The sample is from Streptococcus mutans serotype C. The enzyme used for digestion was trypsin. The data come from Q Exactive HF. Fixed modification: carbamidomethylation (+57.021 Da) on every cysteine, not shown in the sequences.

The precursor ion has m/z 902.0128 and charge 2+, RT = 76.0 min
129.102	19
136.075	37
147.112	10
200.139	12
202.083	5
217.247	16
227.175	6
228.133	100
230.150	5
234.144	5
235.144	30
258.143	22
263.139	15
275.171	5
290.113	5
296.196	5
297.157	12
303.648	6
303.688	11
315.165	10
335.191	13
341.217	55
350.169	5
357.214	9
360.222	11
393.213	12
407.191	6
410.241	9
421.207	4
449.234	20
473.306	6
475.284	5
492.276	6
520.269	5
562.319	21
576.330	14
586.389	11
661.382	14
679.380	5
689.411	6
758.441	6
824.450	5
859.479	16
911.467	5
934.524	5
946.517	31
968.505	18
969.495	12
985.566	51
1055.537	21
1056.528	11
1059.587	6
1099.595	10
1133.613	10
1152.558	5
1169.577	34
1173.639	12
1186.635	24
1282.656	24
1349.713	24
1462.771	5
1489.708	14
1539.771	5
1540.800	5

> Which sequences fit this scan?
INILYSNPQALTTVQK - probable

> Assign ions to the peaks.
ion	m/z
y1-18	129.102
Imm-Y	136.075
y1	147.112
a2	200.139
internal SN	202.083
internal IL	227.175
b2	228.133
y2-17	258.143
y2	275.171
b3	341.217
y3-17	357.214
y4	475.284
y5	576.330
y6	689.411
y9	985.566
y10	1099.595
y11	1186.635
y12	1349.713
y13	1462.771
Likely interfering peptide: VYSGILNSGSYVLNTSK (2+, m/z 901.47): y2 234.144, b2 263.139, y3 335.191, b3 350.169, b4 407.191, y4 449.234, b5 520.269, y5 562.319, y6 661.382, y7 824.450, y11 1169.577, y12 1282.656